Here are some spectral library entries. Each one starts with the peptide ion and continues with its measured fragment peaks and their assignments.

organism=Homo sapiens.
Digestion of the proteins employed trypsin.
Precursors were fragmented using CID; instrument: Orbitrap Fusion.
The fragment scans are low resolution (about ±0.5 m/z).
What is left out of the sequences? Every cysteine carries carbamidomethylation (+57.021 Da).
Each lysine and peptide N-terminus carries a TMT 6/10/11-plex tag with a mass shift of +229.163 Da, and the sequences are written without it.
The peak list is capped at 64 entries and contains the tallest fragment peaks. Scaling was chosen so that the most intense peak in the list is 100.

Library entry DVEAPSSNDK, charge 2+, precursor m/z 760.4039
- 230.2 [8%]
- 248.2 [2%]
- 273.3 [4%]
- 345.2 [24%] b1
- 376.3 [57%] y1
- 377.2 [3%] y1 M+1
- 416.3 [9%] a2
- 444.3 [14%] b2
- 491.3 [4%] y2
- 545.3 [9%] a3
- 572.2 [2%]
- 573.3 [83%] b3
- 574.5 [6%] b3 M+1
- 588.4 [2%]
- 605.3 [4%] y3
- 616.3 [8%] a4
- 643.5 [4%]
- 644.4 [65%] b4
- 645.4 [7%] b4 M+1
- 674.4 [6%] y4-H2O
- 681.6 [6%]
- 682.9 [4%]
- 692.3 [8%] y4
- 716.2 [2%]
- 717.3 [3%]
- 719.3 [2%]
- 724.6 [2%]
- 728.6 [11%]
- 732.4 [2%]
- 737.9 [2%]
- 738.7 [2%]
- 742.2 [9%]
- 743.4 [4%]
- 745.6 [4%]
- 751.7 [29%] parent-H2O(2+)
- 779.3 [7%]
- 828.3 [4%] b6
- 858.3 [5%]
- 859.5 [3%]
- 876.5 [100%] y6
- 915.2 [2%]
- 929.3 [3%]
- 946.5 [2%]
- 947.4 [49%] y7
- 1029.3 [4%]
- 1058.5 [8%] y8-H2O
- 1076.6 [25%] y8
- 1127.2 [2%]
- 1143.7 [3%]
- 1144.3 [49%]
- 1145.5 [12%]
- 1162.2 [5%]
- 1175.4 [16%]
- 1176.5 [3%]
- 1290.6 [11%]
- 1344.5 [3%]
- 1345.5 [3%]
- 1347.5 [2%]
- 1361.5 [11%]
- 1362.5 [23%]
- 1363.5 [11%]
- 1364.5 [12%]
- 1365.5 [10%]
- 1366.4 [2%]
Confidence: very high, 99%

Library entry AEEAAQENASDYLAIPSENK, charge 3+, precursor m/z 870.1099
- 402.3 [4%]
- 458.9 [2%]
- 490.3 [2%] y2
- 550.3 [3%]
- 572.5 [12%] b9(2+)
- 616.0 [2%]
- 630.3 [3%] b4
- 636.3 [2%]
- 656.3 [2%]
- 664.6 [6%]
- 673.2 [9%] b11(2+) or a5
- 674.1 [9%]
- 701.3 [5%] b5
- 706.4 [2%] y4
- 717.5 [3%]
- 735.1 [2%]
- 740.3 [4%]
- 741.4 [4%]
- 745.6 [2%]
- 746.6 [5%]
- 755.1 [47%] b12(2+)
- 773.5 [6%]
- 784.2 [2%]
- 785.3 [3%] y5-H2O
- 786.2 [2%]
- 788.7 [2%]
- 797.2 [2%]
- 802.3 [5%] b13-H2O(2+)
- 803.3 [95%] y5
- 804.5 [45%]
- 810.4 [2%]
- 811.7 [49%] b13(2+)
- 816.5 [3%]
- 817.9 [2%]
- 829.6 [11%] b6
- 835.4 [18%]
- 838.4 [27%]
- 843.2 [3%]
- 846.0 [2%]
- 847.4 [100%] b14(2+)
- 852.3 [6%]
- 853.4 [3%]
- 854.3 [2%]
- 856.0 [2%]
- 861.6 [3%]
- 887.2 [3%]
- 894.3 [2%] b15-H2O(2+)
- 895.2 [2%]
- 903.0 [10%] b15(2+)
- 904.0 [52%]
- 916.3 [11%] y6
- 917.3 [7%] y6 M+1
- 958.2 [4%] b7
- 959.6 [3%]
- 967.2 [8%]
- 987.4 [7%] y7
- 988.6 [3%]
- 1073.2 [2%]
- 1143.2 [5%] b9
- 1144.2 [4%] b9 M+1
- 1345.5 [3%] b11
- 1346.4 [3%] b11 M+1
- 1805.7 [2%] b15
- 1806.7 [2%] b15 M+1
Confidence: very high, 99%